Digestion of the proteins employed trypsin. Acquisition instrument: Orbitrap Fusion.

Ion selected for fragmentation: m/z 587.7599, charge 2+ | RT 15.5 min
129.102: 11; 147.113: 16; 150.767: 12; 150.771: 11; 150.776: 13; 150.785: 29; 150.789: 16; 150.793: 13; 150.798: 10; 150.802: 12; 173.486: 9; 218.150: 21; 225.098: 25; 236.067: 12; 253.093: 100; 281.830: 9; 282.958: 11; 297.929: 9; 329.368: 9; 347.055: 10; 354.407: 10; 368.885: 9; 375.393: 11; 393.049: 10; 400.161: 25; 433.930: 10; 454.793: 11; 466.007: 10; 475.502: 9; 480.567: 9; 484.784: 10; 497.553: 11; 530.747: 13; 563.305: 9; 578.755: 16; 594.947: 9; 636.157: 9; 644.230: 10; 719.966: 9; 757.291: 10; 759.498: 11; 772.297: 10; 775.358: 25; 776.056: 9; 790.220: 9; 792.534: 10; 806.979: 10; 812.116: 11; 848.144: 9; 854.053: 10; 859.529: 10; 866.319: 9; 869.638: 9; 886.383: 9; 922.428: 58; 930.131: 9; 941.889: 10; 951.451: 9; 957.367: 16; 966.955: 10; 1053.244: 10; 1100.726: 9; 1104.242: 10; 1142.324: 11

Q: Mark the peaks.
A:
mz,ion
129.102,y1-H2O
147.113,y1
218.150,y2
225.098,a2
253.093,b2
400.161,b3
578.755,prec-H2O(2+)
757.291,b6
775.358,y7
922.428,y8
957.367,b8

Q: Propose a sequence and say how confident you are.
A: DHFENNAEAK, near certain